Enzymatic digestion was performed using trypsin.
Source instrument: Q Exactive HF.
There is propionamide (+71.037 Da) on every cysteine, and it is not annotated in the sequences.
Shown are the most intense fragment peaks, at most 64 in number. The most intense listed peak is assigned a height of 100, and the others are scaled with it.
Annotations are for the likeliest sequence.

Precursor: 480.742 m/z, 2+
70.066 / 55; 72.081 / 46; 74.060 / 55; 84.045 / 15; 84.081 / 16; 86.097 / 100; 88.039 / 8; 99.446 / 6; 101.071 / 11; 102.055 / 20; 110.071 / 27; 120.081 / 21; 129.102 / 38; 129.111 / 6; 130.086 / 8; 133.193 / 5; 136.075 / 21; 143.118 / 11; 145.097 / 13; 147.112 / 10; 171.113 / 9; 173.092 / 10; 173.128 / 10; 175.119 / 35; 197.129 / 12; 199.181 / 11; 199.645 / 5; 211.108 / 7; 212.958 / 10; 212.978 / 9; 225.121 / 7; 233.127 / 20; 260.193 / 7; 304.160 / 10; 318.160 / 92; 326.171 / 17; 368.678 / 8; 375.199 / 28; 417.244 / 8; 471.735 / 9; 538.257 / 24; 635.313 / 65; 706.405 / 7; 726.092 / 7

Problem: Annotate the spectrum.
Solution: y1 (175.12), y2 (304.16), y3 (375.20), y4 (538.26), y5 (635.31), y5²⁺ (318.16), y6²⁺ (368.68), b2 (225.12), b3 (326.17), a1 (84.05), a2 (197.13), precursor-H2O²⁺ (471.74), imm P (70.07), imm T (74.06), imm L/I (86.10), imm Q (101.07), imm E (102.06), imm Y (136.08)

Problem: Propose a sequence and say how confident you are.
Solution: [Gln->pyro-Glu]-QLTPYAER [99%]

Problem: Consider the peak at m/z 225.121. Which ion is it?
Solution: The peak at m/z 225.121 is assigned to b2, which represents the first 2 residues (QL), charge 1+.

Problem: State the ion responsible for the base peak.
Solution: Peak at m/z 86.097, assigned imm L/I: the immonium ion of leucine or isoleucine.

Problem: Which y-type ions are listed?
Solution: y1, y2, y3, y4, y5 and y6.

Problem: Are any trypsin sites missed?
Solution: Zero missed sites.